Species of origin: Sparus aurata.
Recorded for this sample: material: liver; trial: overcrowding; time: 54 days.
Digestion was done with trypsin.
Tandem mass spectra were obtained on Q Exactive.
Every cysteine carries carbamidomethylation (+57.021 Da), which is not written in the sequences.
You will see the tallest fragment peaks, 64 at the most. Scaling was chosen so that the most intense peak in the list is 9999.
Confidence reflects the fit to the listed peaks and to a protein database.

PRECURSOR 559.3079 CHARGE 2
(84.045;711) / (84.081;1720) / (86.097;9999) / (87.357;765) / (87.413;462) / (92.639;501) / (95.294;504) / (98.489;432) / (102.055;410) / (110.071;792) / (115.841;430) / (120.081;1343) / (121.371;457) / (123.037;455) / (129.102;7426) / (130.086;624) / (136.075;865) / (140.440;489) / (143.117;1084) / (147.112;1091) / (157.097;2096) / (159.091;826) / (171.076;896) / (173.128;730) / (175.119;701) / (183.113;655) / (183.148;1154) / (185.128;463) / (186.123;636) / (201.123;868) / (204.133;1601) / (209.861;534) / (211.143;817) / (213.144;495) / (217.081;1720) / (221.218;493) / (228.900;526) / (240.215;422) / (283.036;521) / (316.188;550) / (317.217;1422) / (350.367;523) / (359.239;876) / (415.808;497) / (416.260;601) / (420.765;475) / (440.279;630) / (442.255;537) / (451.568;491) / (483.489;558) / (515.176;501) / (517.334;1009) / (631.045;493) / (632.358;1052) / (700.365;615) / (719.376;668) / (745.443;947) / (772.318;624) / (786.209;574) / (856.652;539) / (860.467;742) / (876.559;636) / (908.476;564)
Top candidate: GVTDLDTVLGK (99%)
PTMs: none | Monoisotopic mass: 1116.6027 Da | Error: -1.3 ppm | Cleavages seen: 8 of 10 | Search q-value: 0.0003 | Protein: Aminoacyl tRNA synthetase complex interacting multifunctional protein 2 (AIMP2, A0A671XE01) | Residues: 106-116 | Protein's organism: Sparus aurata
Identified fragments:
84.081 → immonium K-NH3
86.097 → immonium L/I
129.102 → a2
130.086 → y1-NH3
147.112 → y1
157.097 → b2
173.128 → internal VT-CO
183.113 → internal VT-H2O
186.123 → y2-H2O
201.123 → internal VT
204.133 → y2
217.081 → internal TD
317.217 → y3
517.334 → y5
632.358 → y6
745.443 → y7
860.467 → y8